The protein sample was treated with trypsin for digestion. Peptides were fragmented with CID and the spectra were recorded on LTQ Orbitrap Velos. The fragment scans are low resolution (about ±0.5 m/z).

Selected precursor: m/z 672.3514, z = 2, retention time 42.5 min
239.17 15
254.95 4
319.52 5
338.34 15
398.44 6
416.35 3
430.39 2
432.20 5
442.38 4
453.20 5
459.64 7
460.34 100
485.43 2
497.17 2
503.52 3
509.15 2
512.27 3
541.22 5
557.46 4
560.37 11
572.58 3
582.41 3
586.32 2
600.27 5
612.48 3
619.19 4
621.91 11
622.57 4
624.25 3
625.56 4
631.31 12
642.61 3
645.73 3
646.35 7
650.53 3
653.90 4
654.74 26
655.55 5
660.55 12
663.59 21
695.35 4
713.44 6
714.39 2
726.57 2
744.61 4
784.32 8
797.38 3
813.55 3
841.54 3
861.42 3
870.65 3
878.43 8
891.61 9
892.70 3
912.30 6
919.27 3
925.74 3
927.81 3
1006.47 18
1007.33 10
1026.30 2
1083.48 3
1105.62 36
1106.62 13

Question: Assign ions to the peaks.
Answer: y4 432.20, y6 +GA 560.37, y7 +A 631.31, y9 +FL 891.61, y10 +D 1006.47, y11 +V 1105.62, y12^2+ +H 621.91, b2 +TH 239.17, b3 +V 338.34, b4 +D 453.20, b5 +F 600.27, b6 +L 713.44, b7 +A 784.32, b8 +G 841.54, b5-18 582.41, b6-18 695.35, prec-18^2+ 663.59, b6 13C 714.39, y9 13C 892.70, y10 13C 1007.33, y11 13C 1106.62

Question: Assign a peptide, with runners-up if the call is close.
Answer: THVDFLAGALGDK, confident, 99%

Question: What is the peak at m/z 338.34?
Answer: m/z 338.34 is due to b3, that is, the first 3 residues (THV), charge 1+.

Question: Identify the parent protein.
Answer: Protein rds1 like protein (HYQ45_004897, A0A8I2ZVC6), residues 86 to 98; number of other genes with the same peptide: 2.

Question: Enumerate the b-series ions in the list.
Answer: b2, b3, b4, b5, b6, b7 and b8.